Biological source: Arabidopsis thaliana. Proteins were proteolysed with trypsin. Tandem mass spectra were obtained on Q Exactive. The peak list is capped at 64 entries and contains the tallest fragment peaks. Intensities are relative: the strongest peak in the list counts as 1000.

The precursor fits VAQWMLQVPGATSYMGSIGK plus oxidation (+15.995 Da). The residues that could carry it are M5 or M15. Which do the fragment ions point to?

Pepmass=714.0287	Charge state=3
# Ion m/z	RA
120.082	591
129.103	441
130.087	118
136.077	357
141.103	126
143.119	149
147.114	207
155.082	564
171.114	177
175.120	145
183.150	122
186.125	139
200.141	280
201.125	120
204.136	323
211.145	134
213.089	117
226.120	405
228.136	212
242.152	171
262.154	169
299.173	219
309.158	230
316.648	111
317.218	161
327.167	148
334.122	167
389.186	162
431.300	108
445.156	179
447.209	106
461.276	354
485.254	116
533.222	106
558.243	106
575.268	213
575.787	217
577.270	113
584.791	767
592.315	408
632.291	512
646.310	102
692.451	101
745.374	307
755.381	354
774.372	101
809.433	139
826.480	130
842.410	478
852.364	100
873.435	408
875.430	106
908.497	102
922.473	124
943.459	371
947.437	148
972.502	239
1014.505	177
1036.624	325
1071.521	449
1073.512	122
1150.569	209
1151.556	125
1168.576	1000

The location is M5: VAQWM[Oxidation]LQVPGATSYMGSIGK. A fit to y12^2 at 584.791, b5 at 632.291 and y12 at 1168.576 is obtained with M5 and not with M15.

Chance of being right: 99%
Assignments: 1168.576 y12; 584.791 y12^2; 155.082 int(PG); 632.291 b5; 842.410 y8; 1071.521 y11; 129.103 y1-H2O; 873.435 b7; 592.315 y6; 226.120 int(PGA); 943.459 y9; 136.077 Y immonium; 755.381 y7; 461.276 y5; 204.136 y2; 745.374 b6; 200.141 int(QV-CO); 972.502 b8; 299.173 b3; 575.787 y12-H2O^2; 575.268 int(QWM[Oxidation]L); 228.136 int(QV); 1150.569 y12-H2O; 147.114 y1; 171.114 b2; 1014.505 y10; 242.152 int(LQ); 334.122 int(WM[Oxidation]); 389.186 int(M[Oxidation]LQ); 317.218 y3; 143.119 a2; 327.167 int(PGAT); 809.433 b7-CH4SO; 186.125 y2-H2O; 1151.556 y12-NH3; 201.125 int(SI); 130.087 y1-NH3; 485.254 b4; 577.270 int(PGATSY); 447.209 int(WM[Oxidation]L); 533.222 int(AQWM[Oxidation])